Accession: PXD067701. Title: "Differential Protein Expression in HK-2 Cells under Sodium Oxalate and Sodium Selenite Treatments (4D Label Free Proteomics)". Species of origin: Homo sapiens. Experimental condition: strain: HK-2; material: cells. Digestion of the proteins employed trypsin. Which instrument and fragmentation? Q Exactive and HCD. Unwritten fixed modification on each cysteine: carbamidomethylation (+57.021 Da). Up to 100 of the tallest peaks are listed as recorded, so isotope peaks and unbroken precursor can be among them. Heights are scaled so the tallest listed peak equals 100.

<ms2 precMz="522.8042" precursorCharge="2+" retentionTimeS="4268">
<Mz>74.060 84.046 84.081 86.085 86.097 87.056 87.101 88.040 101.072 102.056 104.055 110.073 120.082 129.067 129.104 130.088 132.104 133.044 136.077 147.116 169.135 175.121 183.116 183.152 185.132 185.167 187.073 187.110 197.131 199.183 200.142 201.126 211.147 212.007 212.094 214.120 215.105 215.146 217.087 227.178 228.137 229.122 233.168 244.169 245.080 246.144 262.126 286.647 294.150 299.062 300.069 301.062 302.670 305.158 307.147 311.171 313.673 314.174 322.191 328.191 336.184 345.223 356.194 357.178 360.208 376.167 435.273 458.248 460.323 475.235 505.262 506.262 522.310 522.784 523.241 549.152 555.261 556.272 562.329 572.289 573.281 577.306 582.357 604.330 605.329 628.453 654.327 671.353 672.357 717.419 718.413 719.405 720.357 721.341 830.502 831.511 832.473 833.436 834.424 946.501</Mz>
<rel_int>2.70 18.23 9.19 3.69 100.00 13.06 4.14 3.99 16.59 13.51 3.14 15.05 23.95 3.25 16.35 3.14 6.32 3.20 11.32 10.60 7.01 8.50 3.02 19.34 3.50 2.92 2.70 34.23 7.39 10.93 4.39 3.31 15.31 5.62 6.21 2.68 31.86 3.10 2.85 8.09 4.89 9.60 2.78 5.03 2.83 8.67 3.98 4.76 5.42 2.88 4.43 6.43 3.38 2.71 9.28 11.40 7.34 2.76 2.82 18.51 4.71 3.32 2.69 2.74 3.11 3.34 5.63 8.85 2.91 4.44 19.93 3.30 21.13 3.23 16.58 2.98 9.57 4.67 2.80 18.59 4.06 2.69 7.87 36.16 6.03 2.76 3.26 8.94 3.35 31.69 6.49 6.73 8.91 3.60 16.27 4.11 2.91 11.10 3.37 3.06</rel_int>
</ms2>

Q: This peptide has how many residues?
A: 9 residues in total.

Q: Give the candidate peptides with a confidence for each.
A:
- DVLLVCIGR | confident, 99%

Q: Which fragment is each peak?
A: 86.097 Imm-L/I, 87.101 Imm-L/I M+1, 88.040 a1, 133.044 Imm-C(cam), 175.121 y1, 187.110 a2, 215.105 b2, 302.670 y5++, 328.191 b3, 345.223 y3, 505.262 y4, 506.262 y4 M+1, 604.330 y5, 605.329 y5 M+1, 717.419 y6, 830.502 y7, 831.511 y7 M+1